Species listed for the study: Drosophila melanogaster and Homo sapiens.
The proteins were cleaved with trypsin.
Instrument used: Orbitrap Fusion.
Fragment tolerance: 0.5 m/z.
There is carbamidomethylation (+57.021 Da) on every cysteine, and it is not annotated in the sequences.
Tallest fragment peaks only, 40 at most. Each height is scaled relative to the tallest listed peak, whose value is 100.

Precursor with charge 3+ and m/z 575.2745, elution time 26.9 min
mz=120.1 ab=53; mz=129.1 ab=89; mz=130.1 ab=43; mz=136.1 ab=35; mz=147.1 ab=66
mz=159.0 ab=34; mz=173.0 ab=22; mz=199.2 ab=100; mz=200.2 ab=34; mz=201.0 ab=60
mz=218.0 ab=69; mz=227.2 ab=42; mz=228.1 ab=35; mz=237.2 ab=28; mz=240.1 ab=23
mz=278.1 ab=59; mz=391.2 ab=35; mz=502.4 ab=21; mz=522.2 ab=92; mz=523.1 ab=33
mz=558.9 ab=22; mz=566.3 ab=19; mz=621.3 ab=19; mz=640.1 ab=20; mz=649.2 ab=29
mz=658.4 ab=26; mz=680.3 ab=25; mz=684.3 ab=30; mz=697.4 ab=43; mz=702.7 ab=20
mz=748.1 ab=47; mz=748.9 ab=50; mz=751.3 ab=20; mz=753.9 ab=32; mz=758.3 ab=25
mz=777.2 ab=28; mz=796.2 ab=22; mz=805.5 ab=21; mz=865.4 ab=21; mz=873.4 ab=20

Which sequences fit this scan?
GCINYLMNHVPFMK
Estimated confidence: confident

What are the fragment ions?
Imm-F: 120.1
y1-H2O: 129.1
Imm-Y: 136.1
y1: 147.1
b2: 218.0
y2: 278.1
y8++: 502.4
y4: 522.2
y4 isotope: 523.1
y9++: 558.9
y5: 621.3
y10++: 640.1
y11++: 697.4
y12++: 753.9
y6: 758.3